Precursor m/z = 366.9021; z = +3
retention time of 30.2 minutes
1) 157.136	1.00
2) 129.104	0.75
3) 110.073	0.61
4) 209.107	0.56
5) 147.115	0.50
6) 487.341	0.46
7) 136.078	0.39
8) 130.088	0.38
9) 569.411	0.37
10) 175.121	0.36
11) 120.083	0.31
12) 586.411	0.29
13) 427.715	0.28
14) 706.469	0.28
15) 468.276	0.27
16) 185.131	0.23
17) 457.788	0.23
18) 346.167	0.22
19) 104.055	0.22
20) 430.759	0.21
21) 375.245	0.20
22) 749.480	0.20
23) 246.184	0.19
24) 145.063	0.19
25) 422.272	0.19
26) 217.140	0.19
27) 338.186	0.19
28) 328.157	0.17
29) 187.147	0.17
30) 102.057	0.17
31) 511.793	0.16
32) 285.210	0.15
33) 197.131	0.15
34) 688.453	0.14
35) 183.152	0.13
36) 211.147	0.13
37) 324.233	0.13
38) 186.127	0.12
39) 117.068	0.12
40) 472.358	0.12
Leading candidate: ALAHHPLLVK
Certainty: very strong
Modifications: none
Chemical formula: C52H87N15O11
Calculated mass: 1097.6709 Da
Error: +12.3 ppm
Bonds covered: 7 of 9
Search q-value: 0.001
Fragment ions:
ion	m/z
H immonium	110.073
y1-H2O	129.104
y1-NH3	130.088
y1	147.115
a2	157.136
b2	185.131
y2	246.184
y5²⁺	285.210
int PLL	324.233
int AHH	346.167
y7²⁺	422.272
y8²⁺	457.788
y4	472.358
y5	569.411
y6	706.469

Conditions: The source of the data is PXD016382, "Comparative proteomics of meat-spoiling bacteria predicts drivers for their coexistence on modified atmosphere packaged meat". Conditions of this sample: material: bacterial cells; medium: meat simulation medium; time: exponential growth phase. Enzyme: trypsin. Spectra were acquired by HCD fragmentation; the instrument was Q Exactive HF-X.